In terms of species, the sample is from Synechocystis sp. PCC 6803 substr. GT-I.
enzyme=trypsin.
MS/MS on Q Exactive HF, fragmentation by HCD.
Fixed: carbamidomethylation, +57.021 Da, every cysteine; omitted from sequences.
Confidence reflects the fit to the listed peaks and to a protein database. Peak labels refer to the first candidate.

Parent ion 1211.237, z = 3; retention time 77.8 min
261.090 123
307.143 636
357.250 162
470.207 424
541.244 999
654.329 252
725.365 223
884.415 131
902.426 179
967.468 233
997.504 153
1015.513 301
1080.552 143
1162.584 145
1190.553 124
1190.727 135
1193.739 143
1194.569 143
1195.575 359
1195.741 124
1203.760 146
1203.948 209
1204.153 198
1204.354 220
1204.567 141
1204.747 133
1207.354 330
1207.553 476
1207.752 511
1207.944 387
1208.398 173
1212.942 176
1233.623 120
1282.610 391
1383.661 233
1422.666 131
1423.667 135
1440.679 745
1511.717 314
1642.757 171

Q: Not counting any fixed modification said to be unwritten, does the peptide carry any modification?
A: None to report.

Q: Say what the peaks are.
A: 261.090 -> b2 | 307.143 -> y2 | 470.207 -> y3 | 541.244 -> y4 | 654.329 -> y5 | 725.365 -> y6 | 884.415 -> b9-18 | 902.426 -> b9 | 967.468 -> y8 | 997.504 -> b10-18 | 1015.513 -> b10 | 1080.552 -> y9 | 1162.584 -> b11 | 1195.575 -> y10 | 1233.623 -> b12 | 1282.610 -> y11 | 1383.661 -> y12 | 1422.666 -> y13-18 | 1423.667 -> y13-18 13C | 1440.679 -> y13 | 1511.717 -> y14 | 1642.757 -> y15

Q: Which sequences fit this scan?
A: EMLGSGVDLLFANEAEALEMAGTSDLNQAIAYCK
Probability: 0.99
Other possibilities: n/a

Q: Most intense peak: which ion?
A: Assignment for m/z 541.244: y4, i.e. the last 4 residues (AYCK), charge 1+.

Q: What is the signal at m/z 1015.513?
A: You are looking at b10 at m/z 1015.513, which corresponds to the first 10 residues (EMLGSGVDLL), charge 1+.

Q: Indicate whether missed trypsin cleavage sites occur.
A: No missed cleavages.